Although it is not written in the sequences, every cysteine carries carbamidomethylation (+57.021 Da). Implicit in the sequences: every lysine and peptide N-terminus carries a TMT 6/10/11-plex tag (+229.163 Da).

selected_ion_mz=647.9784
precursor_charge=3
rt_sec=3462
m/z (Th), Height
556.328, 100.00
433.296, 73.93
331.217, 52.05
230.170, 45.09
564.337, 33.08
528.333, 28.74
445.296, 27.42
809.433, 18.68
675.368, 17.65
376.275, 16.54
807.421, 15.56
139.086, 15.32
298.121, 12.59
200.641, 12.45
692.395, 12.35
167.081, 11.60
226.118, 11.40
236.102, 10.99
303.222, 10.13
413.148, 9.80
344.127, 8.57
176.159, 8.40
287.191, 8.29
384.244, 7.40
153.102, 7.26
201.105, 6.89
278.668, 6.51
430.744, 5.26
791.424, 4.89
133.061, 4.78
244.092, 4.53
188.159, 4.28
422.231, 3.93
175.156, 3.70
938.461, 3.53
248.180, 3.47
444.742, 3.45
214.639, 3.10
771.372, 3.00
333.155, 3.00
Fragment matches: 556.328 -> b3, 433.296 -> y2, 331.217 -> b1, 230.170 -> intact tag, 564.337 -> y3, 528.333 -> a3, 809.433 -> b6-H3PO4, 675.368 -> y4-NH3, 376.275 -> y1, 807.421 -> y5, 692.395 -> y4, 226.118 -> internal PQ, 303.222 -> a1, 344.127 -> internal PMD, 244.092 -> internal DQ, 938.461 -> y6
Match: TPQPSS[+79.9663]PMDQMGK
Reliability: moderate
Other candidates: TPQPS[+79.9663]SPMDQMGK - very weak
Localization is not certain.
Protein match: AT-rich interactive domain-containing protein 1A (ARID1A, O14497)
Residues: 377-389
Measured neutral mass: 1940.913 Da

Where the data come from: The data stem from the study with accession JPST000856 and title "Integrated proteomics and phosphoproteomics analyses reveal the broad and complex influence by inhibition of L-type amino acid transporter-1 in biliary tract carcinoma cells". Species of origin: Homo sapiens. Experimental condition: strain: KKU-213; material: biliary tract cancer cells; extract: IMAC phosphopeptide enrichment. Digestion: trypsin. Acquired on Q Exactive.